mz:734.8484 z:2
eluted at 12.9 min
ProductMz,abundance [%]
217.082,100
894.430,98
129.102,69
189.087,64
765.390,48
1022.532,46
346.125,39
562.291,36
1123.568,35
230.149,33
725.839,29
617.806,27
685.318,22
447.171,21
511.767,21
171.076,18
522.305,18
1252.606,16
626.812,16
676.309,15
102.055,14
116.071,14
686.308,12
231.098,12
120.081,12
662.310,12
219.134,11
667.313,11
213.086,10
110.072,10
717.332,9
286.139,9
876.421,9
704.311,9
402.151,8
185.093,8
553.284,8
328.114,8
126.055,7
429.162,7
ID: SEETKENERFTV, probability 99%
PTMs: none
Formula: C61H97N17O25
Theoretical neutral mass: 1467.6842 Da
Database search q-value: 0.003
From protein: Complement C3 (C3, Q2UVX4)
Location: 1320-1331
Order not shown by the fragments: S1-E2, N7-E8, R9-F10
Peak assignments: b2 at 217.082 | y7 at 894.430 | a2 at 189.087 | y6 at 765.390 | y8 at 1022.532 | b3 at 346.125 | y9^2 at 562.291 | y9 at 1123.568 | TK internal at 230.149 | p-H2O^2 at 725.839 | y10-H2O^2 at 617.806 | b4 at 447.171 | y8^2 at 511.767 | y4 at 522.305 | y10 at 1252.606 | y10^2 at 626.812 | b11^2 at 676.309 | E immonium at 102.055 | ET internal at 231.098 | F immonium at 120.081 | y2 at 219.134 | ET-H2O internal at 213.086 | y7-H2O at 876.421 | b6 at 704.311 | y9-H2O^2 at 553.284 | b3-H2O at 328.114 | b4-H2O at 429.162

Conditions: organism=Homo sapiens. Recorded for this sample: material: kidney tumour tissue; clinical group: renal cell carcinoma; extract: HLA class I immunopeptides (W6/32 immunoprecipitation); fraction: 2. These are peptides measured without any protease digest. Measured on Q Exactive HF.